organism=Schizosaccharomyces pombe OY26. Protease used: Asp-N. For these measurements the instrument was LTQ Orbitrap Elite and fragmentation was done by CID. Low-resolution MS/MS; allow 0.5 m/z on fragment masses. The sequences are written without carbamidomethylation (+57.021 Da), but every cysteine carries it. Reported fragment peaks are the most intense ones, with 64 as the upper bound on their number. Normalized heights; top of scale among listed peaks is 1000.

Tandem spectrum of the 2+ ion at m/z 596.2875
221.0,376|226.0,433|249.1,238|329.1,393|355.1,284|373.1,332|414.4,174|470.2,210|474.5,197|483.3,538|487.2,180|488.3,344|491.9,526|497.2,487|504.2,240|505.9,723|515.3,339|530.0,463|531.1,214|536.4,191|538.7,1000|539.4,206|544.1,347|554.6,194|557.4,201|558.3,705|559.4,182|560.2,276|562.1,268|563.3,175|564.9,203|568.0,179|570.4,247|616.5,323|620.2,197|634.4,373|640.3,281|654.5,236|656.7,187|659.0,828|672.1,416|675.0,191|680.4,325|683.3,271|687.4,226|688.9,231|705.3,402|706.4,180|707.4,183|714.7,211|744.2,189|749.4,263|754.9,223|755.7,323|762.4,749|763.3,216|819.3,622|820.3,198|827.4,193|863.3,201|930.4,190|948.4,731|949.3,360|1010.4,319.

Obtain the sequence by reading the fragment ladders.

The precursor appears at m/z 596.2875 with charge 2+; its neutral mass is 1190.560 Da.

y series, C-terminal residue first, counted from water plus a proton (19.018):
y2 329.1: +310.1 = maybe F + Y, or M(+15.99) + Y; order not shown
y4 558.3: +229.2 = maybe D + N, or K/Q + T; order not shown
y5 705.3: +147.0 = F
y6 819.3: +114.0 = N
y7 948.4: +129.1 = E
Subtract the last y ion from the whole peptide (MH+): 243.2 = maybe D + K/Q, or E + N, or G + W, or R + S; order not shown

b series, N-terminal end first, starting from the mass of a proton (1.007):
b(n) 373.1: +372.1 = a mass that would fit W + W
b(n) 487.2: +114.1 = N
b(n) 634.4: +147.2 = F
b(n) 762.4: +128.0 = K/Q
b(n) 863.3: +100.9 = T
b(n) 1010.4: +147.1 = F
Interval from the last b ion to the full peptide (MH+ less H2O): 163.2 = Y

What the steps support is {243.2}ENF(K/Q)TFY; they leave the rest open.

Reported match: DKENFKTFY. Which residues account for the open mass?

DK accounts for the 243.2 gap (calc. 243.122).
Whole peptide: calculated 1190.561 Da, measured 1190.560.

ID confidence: 99%
Ion assignments: [(538.7, "y(8)^2"), (762.4, "b(6)"), (948.4, "y(7)"), (505.9, "b(8)^2"), (558.3, "y(4)"), (819.3, "y(6)"), (226.0, "b(2)-H2O"), (705.3, "y(5)"), (329.1, "y(2)"), (634.4, "b(5)"), (949.3, "y(7) isotope"), (373.1, "b(3)"), (1010.4, "b(8)"), (355.1, "b(3)-H2O"), (763.3, "b(6) isotope"), (470.2, "b(4)-NH3"), (863.3, "b(7)"), (820.3, "y(6) isotope"), (930.4, "y(7)-H2O"), (559.4, "y(4) isotope"), (706.4, "y(5) isotope"), (487.2, "b(4)")]